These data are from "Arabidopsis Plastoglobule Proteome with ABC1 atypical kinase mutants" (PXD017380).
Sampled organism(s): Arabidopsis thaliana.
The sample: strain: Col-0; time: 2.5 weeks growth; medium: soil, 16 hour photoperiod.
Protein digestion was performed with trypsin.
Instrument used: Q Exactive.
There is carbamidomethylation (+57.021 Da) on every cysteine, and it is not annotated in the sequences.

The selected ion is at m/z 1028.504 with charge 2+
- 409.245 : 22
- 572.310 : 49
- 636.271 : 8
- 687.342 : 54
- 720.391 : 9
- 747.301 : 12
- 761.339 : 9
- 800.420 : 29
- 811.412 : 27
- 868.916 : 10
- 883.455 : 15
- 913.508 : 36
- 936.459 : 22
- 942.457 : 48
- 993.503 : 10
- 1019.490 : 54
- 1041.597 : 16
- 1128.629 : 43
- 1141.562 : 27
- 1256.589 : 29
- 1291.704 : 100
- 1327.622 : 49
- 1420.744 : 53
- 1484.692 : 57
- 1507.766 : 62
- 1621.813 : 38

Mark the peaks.
  409.25 y3
  572.31 y4
  636.27 b6
  687.34 y5
  747.30 b7-18
  800.42 y6
  811.41 y13(2+)
  868.92 y14(2+)
  913.51 y7
  942.46 y15(2+)
  1019.49 prec-18(2+)
  1041.60 y8
  1128.63 y9
  1256.59 b11
  1291.70 y10
  1420.74 y11
  1484.69 b13
  1507.77 y12
  1621.81 y13

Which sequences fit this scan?
1. ATFDNSEYSKLIDYYVK	very high, 99%

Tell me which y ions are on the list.
y3, y4, y5, y6, y7, y8, y9, y10, y11, y12, y13, y14 and y15.

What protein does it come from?
Sedoheptulose-1,7-bisphosphatase, chloroplastic (At3g55800, P46283), residues 268 to 284 (shared; other genes: 1).

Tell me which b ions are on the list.
b6, b11 and b13.

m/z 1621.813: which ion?
m/z 1621.813 = y13; the last 13 residues (NSEYSKLIDYYVK), charge 1+.